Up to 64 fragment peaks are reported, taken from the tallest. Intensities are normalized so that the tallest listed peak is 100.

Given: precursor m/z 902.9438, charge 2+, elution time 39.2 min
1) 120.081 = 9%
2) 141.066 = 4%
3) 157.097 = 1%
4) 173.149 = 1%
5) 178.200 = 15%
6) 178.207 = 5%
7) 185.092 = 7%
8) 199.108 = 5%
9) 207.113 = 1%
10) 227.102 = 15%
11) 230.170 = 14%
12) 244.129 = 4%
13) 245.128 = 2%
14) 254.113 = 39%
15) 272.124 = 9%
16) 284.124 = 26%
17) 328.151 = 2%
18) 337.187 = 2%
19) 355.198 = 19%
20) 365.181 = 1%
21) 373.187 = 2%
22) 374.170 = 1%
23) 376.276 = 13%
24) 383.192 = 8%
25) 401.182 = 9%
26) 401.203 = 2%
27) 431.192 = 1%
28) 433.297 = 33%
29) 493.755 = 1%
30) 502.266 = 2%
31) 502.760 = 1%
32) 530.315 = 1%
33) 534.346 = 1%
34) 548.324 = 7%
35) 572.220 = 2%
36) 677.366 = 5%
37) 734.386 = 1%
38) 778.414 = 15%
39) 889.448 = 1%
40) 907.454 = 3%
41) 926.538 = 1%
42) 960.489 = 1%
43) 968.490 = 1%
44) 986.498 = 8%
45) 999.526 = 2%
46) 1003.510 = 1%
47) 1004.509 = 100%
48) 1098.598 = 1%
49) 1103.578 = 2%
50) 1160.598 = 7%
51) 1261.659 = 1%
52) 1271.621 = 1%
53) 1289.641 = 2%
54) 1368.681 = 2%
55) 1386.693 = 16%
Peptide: (ac)-AASFPEGVPETEDGK(tmt)
Certainty: 0.99
Other possibilities: -
Modified residues: acetylation on the N-terminus and a TMT 6/10/11-plex tag on K15
Calculated mass: 1803.8730 Da
Mass error: +0.0 ppm
Explained intensity: 85%
Bonds covered: 13 of 14
Precursor neutral mass: 1803.873 Da
Peaks accounted for:
y7 1004.509
b3-H2O 254.113
y2 433.297
internal PEG 284.124
y11 1386.693
internal PE 227.102
y5 778.414
cleaved tag 230.170
y1 376.276
b4-H2O 401.182
b3 272.124
Imm-F 120.081
y7-H2O 986.498
internal PEGV 383.192
b2 185.092
y3 548.324
y9 1160.598
internal PE-CO 199.108
y4 677.366
a3 244.129
y6 907.454
y8 1103.578
internal PETED 572.220
y10 1289.641
y11-H2O 1368.681
internal FP 245.128
internal PET 328.151
y7++ 502.760
internal FPEG 431.192
y10-H2O 1271.621
y6-H2O 889.448
internal FPE 374.170
y3-H2O 530.315
a2 157.097
y7-H2O++ 493.755

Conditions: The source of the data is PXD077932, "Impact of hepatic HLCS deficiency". The biological source of the sample is Mus musculus. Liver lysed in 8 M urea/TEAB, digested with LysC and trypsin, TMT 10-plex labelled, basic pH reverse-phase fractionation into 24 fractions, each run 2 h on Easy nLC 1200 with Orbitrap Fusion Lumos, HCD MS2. The sample: run type: fraction series; material: liver; genotype: Hlcs floxed; time: 24 h fasted; tmt mix: eGFP-injected control and iCre-injected Hlcs liver knockout; fraction: 1. Proteolysis: trypsin. Peptides were fragmented with HCD and the spectra were recorded on Orbitrap Fusion Lumos.